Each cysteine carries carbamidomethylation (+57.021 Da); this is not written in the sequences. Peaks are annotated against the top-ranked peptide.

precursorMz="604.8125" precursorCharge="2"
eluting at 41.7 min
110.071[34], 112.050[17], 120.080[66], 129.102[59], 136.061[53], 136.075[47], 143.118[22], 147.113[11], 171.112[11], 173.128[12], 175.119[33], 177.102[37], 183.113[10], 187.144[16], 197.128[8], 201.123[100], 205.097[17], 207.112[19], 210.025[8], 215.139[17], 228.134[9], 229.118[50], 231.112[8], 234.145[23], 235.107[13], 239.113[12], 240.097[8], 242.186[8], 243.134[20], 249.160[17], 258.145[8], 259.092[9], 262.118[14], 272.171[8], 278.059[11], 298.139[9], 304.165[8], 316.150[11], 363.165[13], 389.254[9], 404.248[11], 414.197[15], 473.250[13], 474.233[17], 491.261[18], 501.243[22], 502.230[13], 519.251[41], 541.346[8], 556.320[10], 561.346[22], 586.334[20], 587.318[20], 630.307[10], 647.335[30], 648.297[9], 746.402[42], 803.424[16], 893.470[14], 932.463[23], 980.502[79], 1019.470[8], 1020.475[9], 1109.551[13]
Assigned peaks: 147.113 y1+ | 234.145 y2+ | 404.248 y4+ | 647.335 y6+ | 746.402 y7+ | 893.470 y8+ | 980.502 y9+ | 1109.551 y10+ | 229.118 b2+ | 316.150 b3+ | 129.102 y1-H2O+ | 630.307 y6-NH3+ | 298.139 b3-H2O+ | 201.123 a2+ | 258.145 internal-AVS | 414.197 internal-VQDA | 120.080 imm(F)
ID: VESFVQDAVSK (confident)
PTMs: none | Chemical formula: C53H85N13O19 | Calculated mass: 1207.6085 Da | Precursor error: +1.6 ppm | Share of listed intensity explained: 41% | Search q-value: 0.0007 | Precursor neutral mass: 1207.610 Da | Stretches of unproven order: Q6-D7, A8-V9

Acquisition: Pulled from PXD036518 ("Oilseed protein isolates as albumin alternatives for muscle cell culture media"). Experimental condition: organism: Brassica napus; material: rapeseed protein isolate; extract: alkaline extraction, acid precipitation, soluble at pH 7.2, ultrafiltration 3 kDa. Digested with trypsin. Mass spectrometer: Orbitrap Exploris 480. Fragmentation method: HCD.